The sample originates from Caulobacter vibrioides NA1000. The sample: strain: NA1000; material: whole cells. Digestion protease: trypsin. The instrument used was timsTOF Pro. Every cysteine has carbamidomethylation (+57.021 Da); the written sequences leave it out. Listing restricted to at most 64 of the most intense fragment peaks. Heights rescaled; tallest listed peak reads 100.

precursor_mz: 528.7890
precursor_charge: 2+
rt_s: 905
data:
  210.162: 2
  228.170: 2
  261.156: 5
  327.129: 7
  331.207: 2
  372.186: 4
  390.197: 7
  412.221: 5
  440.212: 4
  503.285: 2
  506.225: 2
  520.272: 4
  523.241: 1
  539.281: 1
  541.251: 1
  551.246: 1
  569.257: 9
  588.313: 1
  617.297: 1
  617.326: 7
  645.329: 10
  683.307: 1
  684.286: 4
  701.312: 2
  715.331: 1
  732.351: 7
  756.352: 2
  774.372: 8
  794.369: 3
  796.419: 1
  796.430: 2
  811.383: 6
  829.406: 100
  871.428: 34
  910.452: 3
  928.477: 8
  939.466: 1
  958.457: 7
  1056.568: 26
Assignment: KVPDNIENK
Posterior probability: 99%
PTMs: none
Formula: C45H77N13O16
Calculated monoisotopic mass: 1055.5611 Da
Mass error: +2.2 ppm
Explained intensity: 69%
Bonds covered: 8 of 8
Protein: Lysine--tRNA ligase (lysS, B8GXH3)
Location: 118-126
Residues whose order the peaks leave open: none
Fragment assignments:
m/z 829.406: y7
m/z 1056.568: prec
m/z 569.257: PDNIE internal
m/z 928.477: y8
m/z 732.351: y6
m/z 617.326: y5
m/z 327.129: PDN internal
m/z 390.197: y3
m/z 811.383: y7-18
m/z 261.156: y2
m/z 440.212: PDNI internal
m/z 520.272: prec-17^2
m/z 372.186: y3-18
m/z 910.452: b8
m/z 503.285: y4
m/z 228.170: b2
m/z 210.162: b2-18
m/z 715.331: y6-17
m/z 796.419: b7
Probable second peptide in the scan: VSPEGQEGVR (2+, m/z 529.27): y3 331.207, y5 588.313, y6 645.329, y7 774.372, y8 871.428, y9 958.457